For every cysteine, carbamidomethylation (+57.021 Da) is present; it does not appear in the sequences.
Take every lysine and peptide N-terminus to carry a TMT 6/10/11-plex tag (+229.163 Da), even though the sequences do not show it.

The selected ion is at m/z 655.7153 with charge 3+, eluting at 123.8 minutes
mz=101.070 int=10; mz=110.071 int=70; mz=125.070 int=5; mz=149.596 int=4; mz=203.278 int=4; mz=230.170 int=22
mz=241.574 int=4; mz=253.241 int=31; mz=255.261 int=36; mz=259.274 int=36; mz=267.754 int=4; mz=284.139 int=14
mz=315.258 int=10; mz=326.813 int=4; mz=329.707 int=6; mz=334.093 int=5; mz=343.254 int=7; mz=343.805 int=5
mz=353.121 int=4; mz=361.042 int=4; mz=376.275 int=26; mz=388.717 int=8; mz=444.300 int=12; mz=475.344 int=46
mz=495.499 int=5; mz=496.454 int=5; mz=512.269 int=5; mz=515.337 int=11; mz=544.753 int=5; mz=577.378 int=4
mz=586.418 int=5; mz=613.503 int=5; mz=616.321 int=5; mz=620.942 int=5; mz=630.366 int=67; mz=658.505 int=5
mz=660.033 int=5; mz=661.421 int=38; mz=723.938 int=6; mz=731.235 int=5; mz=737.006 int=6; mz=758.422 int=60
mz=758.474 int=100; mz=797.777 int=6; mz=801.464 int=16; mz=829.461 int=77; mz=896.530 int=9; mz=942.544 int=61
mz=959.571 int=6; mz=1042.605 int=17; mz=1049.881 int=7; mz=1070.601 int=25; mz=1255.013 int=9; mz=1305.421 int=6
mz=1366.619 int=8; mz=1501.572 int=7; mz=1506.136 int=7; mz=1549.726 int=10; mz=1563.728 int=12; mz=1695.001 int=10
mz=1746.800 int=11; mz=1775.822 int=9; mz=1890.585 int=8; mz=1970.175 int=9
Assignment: ITADQALQHPWVK
P(correct): 99%
Close rivals: n/a
Chemical formula: C85[13C]8H147N21[15N]2O23
Calculated monoisotopic mass: 1964.1249 Da
Bond coverage: 12 of 12
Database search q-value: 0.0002
Observed mass: 1964.124 Da
Order not shown by the fragments: none
Annotated peaks: [(376.275, "y1"), (475.344, "y2"), (661.421, "y3"), (758.474, "y4"), (343.254, "b1"), (444.300, "b2"), (515.337, "b3"), (630.366, "b4"), (758.422, "b5"), (829.461, "b6"), (942.544, "b7"), (1070.601, "b8"), (315.258, "a1"), (801.464, "a6"), (1042.605, "a8"), (284.139, "int(PW)"), (101.070, "Q immonium"), (110.071, "H immonium"), (230.170, "intact tag")]

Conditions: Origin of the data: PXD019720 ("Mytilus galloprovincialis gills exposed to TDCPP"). The specimen is from Mytilus galloprovincialis. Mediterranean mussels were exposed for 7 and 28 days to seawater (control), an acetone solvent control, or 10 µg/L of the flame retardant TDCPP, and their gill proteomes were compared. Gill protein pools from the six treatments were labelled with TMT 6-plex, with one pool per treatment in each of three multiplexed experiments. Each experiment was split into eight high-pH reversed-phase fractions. Recorded for this sample: run type: fraction series; material: gills; mixed conditions: control, solvent control (acetone) and TDCPP 10 µg/L at 7 and 28 days; extract: high pH reversed-phase peptide fraction; fraction: fraction 7. Digestion was done with trypsin. Tandem mass spectra were obtained on LTQ Orbitrap Elite.